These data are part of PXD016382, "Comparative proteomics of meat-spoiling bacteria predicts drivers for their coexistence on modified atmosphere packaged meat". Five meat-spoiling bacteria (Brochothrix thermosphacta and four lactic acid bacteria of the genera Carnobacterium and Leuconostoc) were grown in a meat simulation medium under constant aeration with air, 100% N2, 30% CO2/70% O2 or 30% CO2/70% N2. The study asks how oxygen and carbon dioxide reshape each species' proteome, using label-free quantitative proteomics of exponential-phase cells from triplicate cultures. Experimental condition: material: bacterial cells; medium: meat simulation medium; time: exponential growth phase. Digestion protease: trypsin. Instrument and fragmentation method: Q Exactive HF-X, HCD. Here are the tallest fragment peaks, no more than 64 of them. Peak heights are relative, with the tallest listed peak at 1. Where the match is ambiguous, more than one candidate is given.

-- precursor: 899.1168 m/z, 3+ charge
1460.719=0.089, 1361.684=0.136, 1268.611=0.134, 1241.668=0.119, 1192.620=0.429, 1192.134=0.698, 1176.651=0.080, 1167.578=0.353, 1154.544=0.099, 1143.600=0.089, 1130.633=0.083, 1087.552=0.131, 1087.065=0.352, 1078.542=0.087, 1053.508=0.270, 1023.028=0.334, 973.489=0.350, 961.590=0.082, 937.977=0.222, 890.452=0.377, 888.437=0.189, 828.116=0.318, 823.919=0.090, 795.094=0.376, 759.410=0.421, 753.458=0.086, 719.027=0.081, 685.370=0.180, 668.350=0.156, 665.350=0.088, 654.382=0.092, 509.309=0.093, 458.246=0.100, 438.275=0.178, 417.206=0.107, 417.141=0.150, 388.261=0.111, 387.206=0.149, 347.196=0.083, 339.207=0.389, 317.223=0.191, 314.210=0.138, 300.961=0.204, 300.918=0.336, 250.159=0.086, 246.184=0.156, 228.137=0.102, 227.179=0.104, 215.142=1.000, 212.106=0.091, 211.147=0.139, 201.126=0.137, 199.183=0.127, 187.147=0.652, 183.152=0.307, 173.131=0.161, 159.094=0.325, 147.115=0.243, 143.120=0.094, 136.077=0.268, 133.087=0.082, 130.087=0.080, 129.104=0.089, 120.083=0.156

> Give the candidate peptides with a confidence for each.
SLWANILGTIDNENTYMGDQAAAVK
Match probability: 0.99
Alternative assignments: none found

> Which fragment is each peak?
y1+ at 147.115 | y2+ at 246.184 | y3+ at 317.223 | y4+ at 388.261 | y8+ at 759.410 | y9+ at 890.452 | y10+ at 1053.508 | y12+ at 1268.611 | b2+ at 201.126 | b3+ at 387.206 | b4+ at 458.246 | b6+ at 685.370 | y1-H2O+ at 129.104 | y1-NH3+ at 130.087 | b6-NH3+ at 668.350 | a2+ at 173.131 | immonium Y at 136.077 | immonium W at 159.094

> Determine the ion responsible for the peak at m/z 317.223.
The ion y3+ gives the peak at m/z 317.223; it corresponds to the last 3 residues (AVK), charge 1+.

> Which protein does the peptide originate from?
NAD(P)H-binding protein (KII88_02290, A0AB35FXS1, Leuconostoc gelidum), residues 109 to 133.

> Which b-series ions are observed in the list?
b2, b3, b4 and b6.